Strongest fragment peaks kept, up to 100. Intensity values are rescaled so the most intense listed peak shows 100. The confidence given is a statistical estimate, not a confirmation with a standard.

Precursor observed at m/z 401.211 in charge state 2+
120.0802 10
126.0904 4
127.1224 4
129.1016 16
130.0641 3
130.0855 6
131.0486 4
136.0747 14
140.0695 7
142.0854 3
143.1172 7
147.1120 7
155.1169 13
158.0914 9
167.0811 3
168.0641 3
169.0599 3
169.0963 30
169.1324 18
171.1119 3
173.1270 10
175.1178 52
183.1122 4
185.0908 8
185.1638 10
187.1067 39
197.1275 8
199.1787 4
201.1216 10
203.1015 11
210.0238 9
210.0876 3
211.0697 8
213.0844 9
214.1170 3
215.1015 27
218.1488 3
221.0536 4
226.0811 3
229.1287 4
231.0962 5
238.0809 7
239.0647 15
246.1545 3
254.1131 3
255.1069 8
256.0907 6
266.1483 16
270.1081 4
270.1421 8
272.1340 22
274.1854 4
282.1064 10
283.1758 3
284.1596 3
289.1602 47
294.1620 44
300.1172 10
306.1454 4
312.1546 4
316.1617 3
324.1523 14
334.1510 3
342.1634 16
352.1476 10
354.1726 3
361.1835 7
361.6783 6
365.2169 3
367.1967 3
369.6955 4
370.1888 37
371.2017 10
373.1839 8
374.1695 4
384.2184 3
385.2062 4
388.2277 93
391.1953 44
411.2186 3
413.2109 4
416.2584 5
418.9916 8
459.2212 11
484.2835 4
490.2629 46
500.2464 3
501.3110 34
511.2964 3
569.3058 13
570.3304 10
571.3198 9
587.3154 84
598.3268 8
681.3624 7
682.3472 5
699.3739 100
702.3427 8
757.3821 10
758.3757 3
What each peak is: {"147.11": "y1 +K", "391.20": "y3 +N(-nh3)F", "490.26": "y4 +V", "587.32": "y5 +P", "294.16": "y5++", "702.34": "y6 +D", "215.10": "b2 +VD", "312.15": "b3 +P", "411.22": "b4 +V", "129.10": "y1-H2O", "130.09": "y1-NH3", "373.18": "y3-H2O", "374.17": "y3-NH3", "187.11": "a2", "284.16": "a3", "120.08": "F immonium"}
Proposed peptide: VDPVN(-nh3)FK
Match probability: 65%
Competing matches: none found

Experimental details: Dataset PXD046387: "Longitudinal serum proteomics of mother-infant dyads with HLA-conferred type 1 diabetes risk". The sample comes from Homo sapiens. The proteins were cleaved with trypsin. Recorded with HCD fragmentation (instrument: Q Exactive HF).